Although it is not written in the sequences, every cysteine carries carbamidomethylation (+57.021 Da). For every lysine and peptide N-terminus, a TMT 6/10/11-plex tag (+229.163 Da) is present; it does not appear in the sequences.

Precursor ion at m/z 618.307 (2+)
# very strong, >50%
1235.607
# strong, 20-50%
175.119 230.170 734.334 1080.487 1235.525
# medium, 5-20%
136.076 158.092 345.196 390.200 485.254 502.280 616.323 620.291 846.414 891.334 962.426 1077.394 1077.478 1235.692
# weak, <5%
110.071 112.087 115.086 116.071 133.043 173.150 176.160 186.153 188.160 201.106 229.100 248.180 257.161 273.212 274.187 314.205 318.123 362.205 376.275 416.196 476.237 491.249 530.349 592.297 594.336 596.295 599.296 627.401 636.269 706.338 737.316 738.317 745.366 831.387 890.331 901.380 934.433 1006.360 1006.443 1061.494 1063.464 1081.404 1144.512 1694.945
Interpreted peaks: 112.087 -> R-NH3 immonium, 133.043 -> C(cam) immonium, 158.092 -> y1-NH3, 175.119 -> y1, 230.170 -> tag ion, 257.161 -> y2-NH3, 274.187 -> y2, 362.205 -> a1, 390.200 -> b1, 485.254 -> y4-NH3, 491.249 -> b2, 502.280 -> y4, 592.297 -> a3, 599.296 -> y5-NH3, 616.323 -> y5, 620.291 -> b3, 706.338 -> a4, 734.334 -> b4, 745.366 -> y6, 831.387 -> b5, 846.414 -> y7, 934.433 -> a6, 962.426 -> b6, 1061.494 -> b7, 1235.607 -> precursor
Leading candidate: CTENPMVR, secure
Mods: only the fixed ones
Calculated mass: 1234.6001 Da
Bond coverage: 7 of 7
Protein: Deoxyhypusine hydroxylase (DOHH, Q9BU89)
Protein's organism: Homo sapiens
Observed mass: 1234.599 Da

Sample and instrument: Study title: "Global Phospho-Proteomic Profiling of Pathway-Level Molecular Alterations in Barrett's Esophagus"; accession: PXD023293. Origin (species): Homo sapiens. Proteolytic enzyme: trypsin. Acquisition was done on Q Exactive HF-X. Peaks come from MaxQuant's processed lists, in which most multiply charged fragments are given as 1+.